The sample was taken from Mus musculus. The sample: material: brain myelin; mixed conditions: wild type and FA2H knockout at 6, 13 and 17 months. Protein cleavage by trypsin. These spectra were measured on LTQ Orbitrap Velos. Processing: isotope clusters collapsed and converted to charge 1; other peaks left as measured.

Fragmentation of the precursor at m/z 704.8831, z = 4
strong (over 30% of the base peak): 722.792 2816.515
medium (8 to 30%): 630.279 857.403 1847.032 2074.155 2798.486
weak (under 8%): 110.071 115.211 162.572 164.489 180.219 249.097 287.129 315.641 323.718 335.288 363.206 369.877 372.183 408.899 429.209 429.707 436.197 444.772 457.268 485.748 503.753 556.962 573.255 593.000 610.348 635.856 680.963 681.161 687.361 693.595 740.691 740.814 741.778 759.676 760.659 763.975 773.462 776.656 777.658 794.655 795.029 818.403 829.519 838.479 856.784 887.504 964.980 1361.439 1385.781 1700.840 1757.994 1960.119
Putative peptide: [+229.1629]-IW[+31.9898]ILTGDK[+229.1629]QETAINIGHSC[+71.0371]R (very weak, 35%) or another sequence or form (moderate, 65%)
Fragment ions: immonium H (110.071), y4(2+) (287.129), y5(2+) (315.641), y6(2+) (372.183), y7(2+) (429.209), y3 (436.197), y8(2+) (485.748), y4 (573.255), y5 (630.279), b9(2+) (773.462), y7 (857.403), y15(2+) (964.980), b11-H2O (1757.994), b12 (1847.032), b13 (1960.119), b14 (2074.155), precursor (2816.515)